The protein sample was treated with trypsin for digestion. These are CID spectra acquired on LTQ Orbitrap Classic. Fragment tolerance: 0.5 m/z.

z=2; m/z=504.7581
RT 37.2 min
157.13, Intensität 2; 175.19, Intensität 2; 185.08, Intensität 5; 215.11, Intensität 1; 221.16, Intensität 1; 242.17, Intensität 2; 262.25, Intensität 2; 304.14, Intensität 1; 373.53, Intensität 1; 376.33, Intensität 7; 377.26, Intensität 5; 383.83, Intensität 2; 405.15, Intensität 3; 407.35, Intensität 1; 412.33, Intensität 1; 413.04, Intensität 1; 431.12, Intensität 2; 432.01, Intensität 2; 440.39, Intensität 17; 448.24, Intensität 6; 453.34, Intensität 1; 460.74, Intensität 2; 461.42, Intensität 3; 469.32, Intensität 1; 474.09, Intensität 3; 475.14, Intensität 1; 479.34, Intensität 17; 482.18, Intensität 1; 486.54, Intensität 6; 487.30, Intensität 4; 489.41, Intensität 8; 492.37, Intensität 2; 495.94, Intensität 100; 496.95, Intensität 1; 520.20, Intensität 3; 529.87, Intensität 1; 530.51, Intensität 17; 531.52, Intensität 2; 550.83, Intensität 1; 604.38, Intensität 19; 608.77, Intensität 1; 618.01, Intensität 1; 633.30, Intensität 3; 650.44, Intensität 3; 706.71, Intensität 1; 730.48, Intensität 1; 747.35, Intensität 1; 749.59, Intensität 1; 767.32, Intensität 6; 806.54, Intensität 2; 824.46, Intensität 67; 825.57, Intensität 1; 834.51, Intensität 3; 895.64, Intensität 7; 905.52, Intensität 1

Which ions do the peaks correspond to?
y1 +R = 175.19; y3 +NS = 376.33; y4 +L = 489.41; y5 +D = 604.38; y6 +Y = 767.32; y7 +G = 824.46; y8 +A = 895.64; y8(2+) = 448.24; b2 +LA = 185.08; b4 +GY = 405.15; b5 +D = 520.20; b6 +L = 633.30; b8 +NS = 834.51; prec-H2O(2+) = 495.94; y7 13C = 825.57

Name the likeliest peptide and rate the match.
LAGYDLNSR
Conf.: 0.99

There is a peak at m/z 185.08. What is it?
m/z 185.08 = b2; the first 2 residues (LA), charge 1+.